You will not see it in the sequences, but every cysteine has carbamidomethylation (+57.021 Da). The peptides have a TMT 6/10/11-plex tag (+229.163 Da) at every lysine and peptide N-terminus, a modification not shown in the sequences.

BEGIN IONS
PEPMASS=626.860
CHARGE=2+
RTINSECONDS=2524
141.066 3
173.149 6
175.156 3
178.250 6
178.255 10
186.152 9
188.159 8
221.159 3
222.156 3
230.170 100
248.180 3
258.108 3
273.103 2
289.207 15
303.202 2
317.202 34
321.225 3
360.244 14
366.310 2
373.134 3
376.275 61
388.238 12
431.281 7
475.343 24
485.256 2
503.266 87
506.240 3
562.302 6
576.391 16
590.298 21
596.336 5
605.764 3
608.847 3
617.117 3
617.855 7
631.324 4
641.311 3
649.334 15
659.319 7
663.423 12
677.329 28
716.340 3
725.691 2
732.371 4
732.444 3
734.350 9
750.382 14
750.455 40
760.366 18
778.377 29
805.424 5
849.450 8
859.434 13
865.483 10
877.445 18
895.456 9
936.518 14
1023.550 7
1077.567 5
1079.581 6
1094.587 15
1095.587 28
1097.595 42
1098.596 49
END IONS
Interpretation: SADSSTVK (0.99)
Mods: only the fixed ones | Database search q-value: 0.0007 | Source protein: Pro-interleukin-16 (IL16, Q14005) | Position in protein: 773-780 | Species: Homo sapiens | Residues whose order the peaks leave open: none
Peak labels: 230.17 tag ion, 289.21 a1, 317.20 b1, 360.24 a2, 376.28 y1, 388.24 b2, 475.34 y2, 485.26 b3-H2O, 503.27 b3, 562.30 a4, 576.39 y3, 590.30 b4, 617.86 precursor-H2O^2+, 649.33 a5, 659.32 b5-H2O, 663.42 y4, 677.33 b5, 732.44 y5-H2O, 750.38 a6, 750.46 y5, 760.37 b6-H2O, 778.38 b6, 849.45 a7, 859.43 b7-H2O, 865.48 y6, 877.45 b7, 936.52 y7

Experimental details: The study's record names Homo sapiens and Bos taurus. Proteolysis was carried out with trypsin. Recorded with HCD fragmentation (instrument: Orbitrap Fusion Lumos).